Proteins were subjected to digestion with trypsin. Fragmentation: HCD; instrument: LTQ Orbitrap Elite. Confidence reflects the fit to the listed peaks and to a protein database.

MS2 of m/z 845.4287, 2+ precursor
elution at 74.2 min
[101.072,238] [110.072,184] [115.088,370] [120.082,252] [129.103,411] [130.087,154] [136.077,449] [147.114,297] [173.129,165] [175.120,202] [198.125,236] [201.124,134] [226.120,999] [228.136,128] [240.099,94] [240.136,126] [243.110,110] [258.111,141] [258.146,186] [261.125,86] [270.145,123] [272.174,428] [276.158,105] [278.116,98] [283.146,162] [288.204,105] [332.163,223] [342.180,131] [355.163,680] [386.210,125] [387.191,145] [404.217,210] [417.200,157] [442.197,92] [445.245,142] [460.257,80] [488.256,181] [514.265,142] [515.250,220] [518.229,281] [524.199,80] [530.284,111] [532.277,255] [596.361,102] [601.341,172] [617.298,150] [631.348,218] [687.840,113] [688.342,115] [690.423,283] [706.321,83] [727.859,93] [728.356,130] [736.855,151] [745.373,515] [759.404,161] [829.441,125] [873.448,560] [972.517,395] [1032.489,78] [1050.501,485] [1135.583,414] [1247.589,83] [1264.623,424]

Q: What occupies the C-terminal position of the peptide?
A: K (lysine).

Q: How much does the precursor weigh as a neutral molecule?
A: 1688.843 Da, from (m/z − 1.00728) × 2.

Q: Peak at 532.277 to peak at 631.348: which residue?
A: The spacing comes out at 99.071. That corresponds to valine (V), residue mass 99.068.

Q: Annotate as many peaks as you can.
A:
y1 +K 147.11
y2 +E 276.16
y3 +Q 404.22
y4 +Q 532.28
y5 +V 631.35
y6 +Q 759.40
y7 +N 873.45
y8 +V 972.52
y9 +Y 1135.58
y10 +E 1264.62
y12++ +PQ 745.37
b2 +LS 201.12
y1-H2O 129.10
y1-NH3 130.09
y2-H2O 258.15
y3-H2O 386.21
y3-NH3 387.19
y4-H2O 514.27
y4-NH3 515.25
y10-NH3 1247.59
y11-H2O++ 687.84
y12-NH3++ 736.86
a2 173.13
internal PQ-CO 198.13
internal PQ 226.12
internal QV 228.14
internal QE-H2O 240.10
internal NQ 243.11
internal QE 258.11
internal VNQ 342.18
internal PQE 355.16
internal SPQE 442.20
internal PQEY 518.23
internal PQEYV 617.30
immonium Q 101.07
immonium Y 136.08
y11-H2O++ isotope 688.34

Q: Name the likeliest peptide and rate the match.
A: LSPQEYVNQVQQEK - 99%

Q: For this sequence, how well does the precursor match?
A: The calculated m/z is 845.4258, so the error is +3.5 ppm.

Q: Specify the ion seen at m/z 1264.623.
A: m/z 1264.623 is due to y10, that is, the last 10 residues (EYVNQVQQEK), charge 1+.

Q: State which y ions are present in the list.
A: y1, y2, y3, y4, y5, y6, y7, y8, y9, y10 and y12.

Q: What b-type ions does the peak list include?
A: b2.